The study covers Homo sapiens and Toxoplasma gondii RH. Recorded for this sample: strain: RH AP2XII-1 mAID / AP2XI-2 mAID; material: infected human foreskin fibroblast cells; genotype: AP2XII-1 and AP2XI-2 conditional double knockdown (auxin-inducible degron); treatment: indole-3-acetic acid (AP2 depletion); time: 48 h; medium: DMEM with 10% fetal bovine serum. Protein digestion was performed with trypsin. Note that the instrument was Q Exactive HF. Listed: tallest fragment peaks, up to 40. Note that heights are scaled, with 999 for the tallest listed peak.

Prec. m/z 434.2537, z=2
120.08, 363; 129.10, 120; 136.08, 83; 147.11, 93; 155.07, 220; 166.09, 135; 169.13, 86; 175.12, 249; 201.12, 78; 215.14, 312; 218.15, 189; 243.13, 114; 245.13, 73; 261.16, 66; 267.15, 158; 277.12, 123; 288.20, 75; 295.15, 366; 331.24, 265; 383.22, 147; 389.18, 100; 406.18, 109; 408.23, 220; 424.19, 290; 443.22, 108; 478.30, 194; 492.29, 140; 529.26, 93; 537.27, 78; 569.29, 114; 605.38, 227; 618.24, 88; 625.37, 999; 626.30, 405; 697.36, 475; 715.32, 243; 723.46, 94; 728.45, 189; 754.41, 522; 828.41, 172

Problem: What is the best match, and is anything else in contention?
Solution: {"LEFFLAK": 0.99}

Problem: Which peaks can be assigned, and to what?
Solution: {"147.11": "y(1)", "218.15": "y(2)", "331.24": "y(3)", "478.30": "y(4)", "625.37": "y(5)", "754.41": "y(6)", "243.13": "b(2)", "537.27": "b(4)", "129.10": "y(1)-H2O", "201.12": "y(2)-NH3", "215.14": "a(2)", "406.18": "int EFF-H2O", "408.23": "int FFL", "424.19": "int EFF", "120.08": "Imm-F"}

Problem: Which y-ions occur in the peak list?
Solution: y1, y2, y3, y4, y5 and y6.

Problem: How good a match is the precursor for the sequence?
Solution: Calc. m/z 434.2524, error +3.1 ppm.

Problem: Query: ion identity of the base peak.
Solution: The peak at m/z 625.37 is assigned to y(5), which represents the last 5 residues (FFLAK), charge 1+.